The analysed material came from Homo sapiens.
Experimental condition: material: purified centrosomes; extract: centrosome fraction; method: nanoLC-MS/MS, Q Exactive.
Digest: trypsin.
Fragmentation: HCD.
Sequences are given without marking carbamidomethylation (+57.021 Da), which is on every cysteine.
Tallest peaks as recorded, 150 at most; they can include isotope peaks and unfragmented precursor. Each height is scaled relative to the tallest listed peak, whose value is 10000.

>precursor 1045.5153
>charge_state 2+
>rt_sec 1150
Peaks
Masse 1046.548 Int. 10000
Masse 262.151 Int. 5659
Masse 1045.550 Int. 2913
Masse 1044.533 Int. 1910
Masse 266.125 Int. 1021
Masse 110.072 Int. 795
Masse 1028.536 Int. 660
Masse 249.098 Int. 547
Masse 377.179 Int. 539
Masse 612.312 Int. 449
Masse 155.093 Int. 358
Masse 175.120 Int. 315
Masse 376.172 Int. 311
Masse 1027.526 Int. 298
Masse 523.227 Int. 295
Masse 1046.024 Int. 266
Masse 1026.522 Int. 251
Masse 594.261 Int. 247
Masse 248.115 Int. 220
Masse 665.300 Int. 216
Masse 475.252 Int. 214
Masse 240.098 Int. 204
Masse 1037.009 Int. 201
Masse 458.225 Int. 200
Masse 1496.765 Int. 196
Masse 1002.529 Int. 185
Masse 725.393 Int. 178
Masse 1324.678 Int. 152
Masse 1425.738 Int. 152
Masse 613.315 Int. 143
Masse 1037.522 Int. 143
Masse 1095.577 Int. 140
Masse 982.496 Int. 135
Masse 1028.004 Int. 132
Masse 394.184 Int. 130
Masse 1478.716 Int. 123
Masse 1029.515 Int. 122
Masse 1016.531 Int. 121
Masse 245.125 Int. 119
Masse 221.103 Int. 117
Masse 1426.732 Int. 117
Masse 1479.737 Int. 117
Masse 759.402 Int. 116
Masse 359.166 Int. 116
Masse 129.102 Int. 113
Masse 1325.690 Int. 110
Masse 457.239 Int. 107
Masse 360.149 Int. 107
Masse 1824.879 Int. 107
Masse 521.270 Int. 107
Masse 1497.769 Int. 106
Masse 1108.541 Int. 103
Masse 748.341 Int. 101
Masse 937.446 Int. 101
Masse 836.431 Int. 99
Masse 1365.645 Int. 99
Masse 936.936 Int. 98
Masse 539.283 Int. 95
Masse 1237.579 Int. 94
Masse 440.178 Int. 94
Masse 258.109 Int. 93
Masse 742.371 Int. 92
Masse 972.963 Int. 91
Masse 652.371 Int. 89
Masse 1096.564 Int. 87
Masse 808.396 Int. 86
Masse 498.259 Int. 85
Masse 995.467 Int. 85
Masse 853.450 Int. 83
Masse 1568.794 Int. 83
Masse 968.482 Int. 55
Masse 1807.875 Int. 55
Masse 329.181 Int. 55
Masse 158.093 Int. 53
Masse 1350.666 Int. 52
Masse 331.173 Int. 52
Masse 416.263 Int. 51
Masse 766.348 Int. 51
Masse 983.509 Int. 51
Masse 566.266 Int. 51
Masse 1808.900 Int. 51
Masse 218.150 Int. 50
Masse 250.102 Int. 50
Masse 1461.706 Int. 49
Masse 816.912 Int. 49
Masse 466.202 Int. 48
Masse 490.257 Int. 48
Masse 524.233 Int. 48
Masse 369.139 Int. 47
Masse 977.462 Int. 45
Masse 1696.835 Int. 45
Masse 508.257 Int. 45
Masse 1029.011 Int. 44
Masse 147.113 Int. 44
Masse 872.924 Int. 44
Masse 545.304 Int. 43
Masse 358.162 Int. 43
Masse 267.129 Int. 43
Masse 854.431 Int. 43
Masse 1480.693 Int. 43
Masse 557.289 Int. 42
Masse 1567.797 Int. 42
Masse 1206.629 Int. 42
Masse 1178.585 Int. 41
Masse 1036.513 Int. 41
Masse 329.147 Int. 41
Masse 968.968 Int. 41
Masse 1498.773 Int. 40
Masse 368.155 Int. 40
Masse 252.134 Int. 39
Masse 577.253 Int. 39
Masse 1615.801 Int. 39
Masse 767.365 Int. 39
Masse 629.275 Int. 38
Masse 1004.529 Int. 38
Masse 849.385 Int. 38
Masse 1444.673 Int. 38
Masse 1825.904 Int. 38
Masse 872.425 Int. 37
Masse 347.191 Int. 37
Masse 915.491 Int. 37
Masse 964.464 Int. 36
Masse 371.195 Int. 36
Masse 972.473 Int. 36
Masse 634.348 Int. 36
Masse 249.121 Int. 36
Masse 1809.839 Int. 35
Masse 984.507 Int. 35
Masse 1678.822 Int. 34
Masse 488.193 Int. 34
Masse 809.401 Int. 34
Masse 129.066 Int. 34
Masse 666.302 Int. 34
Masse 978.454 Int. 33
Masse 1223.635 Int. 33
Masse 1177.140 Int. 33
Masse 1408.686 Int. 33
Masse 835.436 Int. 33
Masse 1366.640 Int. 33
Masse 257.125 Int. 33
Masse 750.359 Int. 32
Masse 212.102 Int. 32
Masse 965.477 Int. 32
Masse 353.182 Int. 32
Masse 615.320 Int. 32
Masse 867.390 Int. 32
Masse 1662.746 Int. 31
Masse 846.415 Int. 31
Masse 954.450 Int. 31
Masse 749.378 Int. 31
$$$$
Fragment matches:
- 266.125: b2
- 110.072: imm H
- 249.098: b2-NH3
- 612.312: y5
- 376.172: b3-H2O
- 523.227: b4
- 594.261: b5
- 248.115: b2-H2O
- 665.300: b6
- 475.252: y4
- 240.098: int. QE-H2O
- 1037.009: parent-NH3++
- 458.225: y4-NH3
- 1496.765: y13
- 725.393: y6
- 1324.678: y11
- 1425.738: y12
- 613.315: y5 isotope
- 1095.577: y9
- 982.496: y8
- 394.184: b3
- 1478.716: b13
- 1426.732: y12 isotope
- 1479.737: y13-NH3
- 129.102: y1-H2O
- 1325.690: y11 isotope
- 457.239: y4-H2O
- 1824.879: y16
- 1497.769: y13 isotope
- 1108.541: b10
- 748.341: b7-H2O
- 836.431: y7-NH3
- 1365.645: b12
- 936.936: b16++
- 539.283: y9-H2O++
- 1237.579: b11
- 258.109: int. QE
- 808.396: b14++
- 995.467: b9
- 853.450: y7
- 968.482: y17-NH3++
- 1807.875: y16-NH3
- 329.181: y3-H2O
- 766.348: b7
- 566.266: a5
- 218.150: y2
- 250.102: b2-NH3 isotope
- 1461.706: b13-NH3
- 466.202: int. HQEA
- 524.233: b4 isotope
- 1696.835: y15
- 147.113: y1
- 872.924: b15++ isotope
- 267.129: b2 isotope
- 1567.797: y14
- 1206.629: y10-NH3
- 1036.513: parent-H2O++
- 329.147: int. QEA
- 1498.773: y13 2nd isotope
- 1615.801: b14
- 849.385: b8-H2O
- 872.425: b15++
- 347.191: y3
- 371.195: int. QLE
- 972.473: b17++
- 249.121: b2-H2O isotope
- 1678.822: y15-H2O
- 666.302: b6 isotope
- 1223.635: y10
- 1408.686: y12-NH3
- 835.436: y7-H2O
- 1366.640: b12 isotope
- 257.125: int. QQ
- 353.182: int. QLE-H2O
- 867.390: b8
Peptide call: HQQEAATTQLEQLHQEAK [high, 99%]
Formula: C87H140N28O32
Monoisotopic mass: 2089.0188 Da
Error: -1.3 ppm
Explained intensity: 26%
Bonds covered: 16 of 17
Protein: Centrosome-associated protein CEP250 (CEP250, Q9BV73)
Position in protein: 701-718
Protein's organism: Homo sapiens
Precursor neutral mass: 2089.016 Da
Residues whose order the peaks leave open: H1-Q2